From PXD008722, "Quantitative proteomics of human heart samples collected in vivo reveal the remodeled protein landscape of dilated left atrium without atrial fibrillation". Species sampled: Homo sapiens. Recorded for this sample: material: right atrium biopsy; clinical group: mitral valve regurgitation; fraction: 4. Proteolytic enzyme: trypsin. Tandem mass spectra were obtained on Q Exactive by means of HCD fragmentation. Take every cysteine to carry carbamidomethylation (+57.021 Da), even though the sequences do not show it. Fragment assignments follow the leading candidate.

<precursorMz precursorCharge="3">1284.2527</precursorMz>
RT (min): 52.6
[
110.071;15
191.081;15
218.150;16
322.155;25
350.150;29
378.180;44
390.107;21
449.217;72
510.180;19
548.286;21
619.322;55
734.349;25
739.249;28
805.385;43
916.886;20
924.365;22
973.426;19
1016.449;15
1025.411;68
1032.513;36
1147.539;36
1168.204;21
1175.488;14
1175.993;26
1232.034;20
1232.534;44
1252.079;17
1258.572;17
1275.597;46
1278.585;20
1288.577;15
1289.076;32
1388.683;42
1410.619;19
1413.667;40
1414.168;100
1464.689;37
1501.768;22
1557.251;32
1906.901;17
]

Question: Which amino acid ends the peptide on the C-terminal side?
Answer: Lysine, written K.

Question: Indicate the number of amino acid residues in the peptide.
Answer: 35 residues.

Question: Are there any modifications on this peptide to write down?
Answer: None.

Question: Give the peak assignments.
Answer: y(2) = 218.150, y(3) = 378.180, y(4) = 449.217, y(5) = 548.286, y(6) = 619.322, y(7) = 734.349, y(8) = 805.385, y(10) = 1032.513, y(11) = 1147.539, y(12) = 1275.597, y(13) = 1388.683, y(14) = 1501.768, y(18) = 1906.901, y(27)++ = 1413.667, b(2) = 350.150, b(3) = 510.180, b(5) = 739.249, b(7) = 924.365, b(8) = 1025.411, b(18)++ = 1016.449, b(21)++ = 1175.488, b(22)++ = 1232.034, b(23)++ = 1288.577, y(12)-NH3 = 1258.572, a(2) = 322.155, prec-NH3+++ = 1278.585, CND internal = 390.107, immonium H = 110.071, b(21)++ M+1 = 1175.993, b(22)++ M+1 = 1232.534, b(23)++ M+1 = 1289.076, y(27)++ M+1 = 1414.168

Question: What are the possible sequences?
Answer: YWCNDGKTPGAVNACHLSCSALLQDNIADAVACAK, very strong, 99%

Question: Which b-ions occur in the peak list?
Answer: b2, b3, b5, b7, b8, b18, b21, b22 and b23.

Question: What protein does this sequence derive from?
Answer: Lysozyme C (LYZ, P61626), residues 81 to 115.

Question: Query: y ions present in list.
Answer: y2, y3, y4, y5, y6, y7, y8, y10, y11, y12, y13, y14, y18 and y27.

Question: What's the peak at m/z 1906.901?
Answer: The peak at m/z 1906.901 is assigned to y(18), which represents the last 18 residues (SCSALLQDNIADAVACAK), charge 1+.